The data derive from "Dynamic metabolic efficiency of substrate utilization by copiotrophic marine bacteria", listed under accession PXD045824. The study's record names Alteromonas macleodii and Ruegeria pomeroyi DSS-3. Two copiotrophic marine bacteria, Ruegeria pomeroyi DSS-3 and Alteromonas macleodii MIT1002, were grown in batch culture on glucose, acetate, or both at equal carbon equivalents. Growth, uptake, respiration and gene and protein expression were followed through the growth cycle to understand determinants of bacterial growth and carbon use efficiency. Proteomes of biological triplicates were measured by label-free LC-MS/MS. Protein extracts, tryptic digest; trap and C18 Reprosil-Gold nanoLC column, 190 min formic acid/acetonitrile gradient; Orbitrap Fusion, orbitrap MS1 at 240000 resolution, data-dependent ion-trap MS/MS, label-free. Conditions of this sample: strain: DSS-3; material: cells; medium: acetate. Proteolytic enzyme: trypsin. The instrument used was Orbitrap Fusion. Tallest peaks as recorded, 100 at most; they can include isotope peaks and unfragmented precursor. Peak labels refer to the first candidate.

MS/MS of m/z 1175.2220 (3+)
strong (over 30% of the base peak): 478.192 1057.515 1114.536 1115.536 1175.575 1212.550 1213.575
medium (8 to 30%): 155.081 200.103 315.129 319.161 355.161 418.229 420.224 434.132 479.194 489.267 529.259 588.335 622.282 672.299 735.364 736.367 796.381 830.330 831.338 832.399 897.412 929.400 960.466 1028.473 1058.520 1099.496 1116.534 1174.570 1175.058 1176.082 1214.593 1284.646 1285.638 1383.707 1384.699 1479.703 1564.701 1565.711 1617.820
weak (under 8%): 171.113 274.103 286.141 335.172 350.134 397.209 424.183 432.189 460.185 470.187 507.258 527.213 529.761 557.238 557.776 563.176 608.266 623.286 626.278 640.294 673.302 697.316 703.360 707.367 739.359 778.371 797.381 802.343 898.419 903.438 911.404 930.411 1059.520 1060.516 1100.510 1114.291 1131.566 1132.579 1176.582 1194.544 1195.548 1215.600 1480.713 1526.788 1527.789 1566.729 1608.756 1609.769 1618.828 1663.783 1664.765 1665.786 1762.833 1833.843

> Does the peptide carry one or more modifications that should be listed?
Yes, namely carbamidomethylation on C18.

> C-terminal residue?
The residue is lysine (K).

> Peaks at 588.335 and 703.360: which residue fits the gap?
Delta = 115.025; match: aspartate (D) (residue mass 115.027).

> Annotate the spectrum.
PG internal	155.081
GL internal	171.113
b3	200.103
ASD internal	274.103
GEV internal	286.141
y3	319.161
AYD internal	350.134
PGAE internal	355.161
PGLE internal	397.209
y4	418.229
PPPGA internal	420.224
EC(cam)SG internal	434.132
b5-H2O	460.185
PGAED internal	470.187
b5	478.192
b5 isotope	479.194
y5	489.267
PPPGAS internal	507.258
y11++	529.259
y11++ isotope	529.761
b6-H2O	557.238
y12++	557.776
y6	588.335
b7	672.299
b7 isotope	673.302
y7	703.360
y8	832.399
b10	897.412
b10 isotope	898.419
y9	903.438
y10	960.466
y11	1057.515
y11 isotope	1058.520
y11 2nd isotope	1059.520
y11 3rd isotope	1060.516
y12	1114.536
y12 isotope	1115.536
y12 2nd isotope	1116.534
b13-H2O	1194.544
b13-H2O isotope	1195.548
b13	1212.550
y14	1284.646
y15	1383.707
y15 isotope	1384.699
b16	1479.703
b16 isotope	1480.713
b17	1608.756
b17 isotope	1609.769

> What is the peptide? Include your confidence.
#1 AGAYDPPPGASDLPGLEC(cam)SGEVVAVGPGAEDVAVGDK | 0.99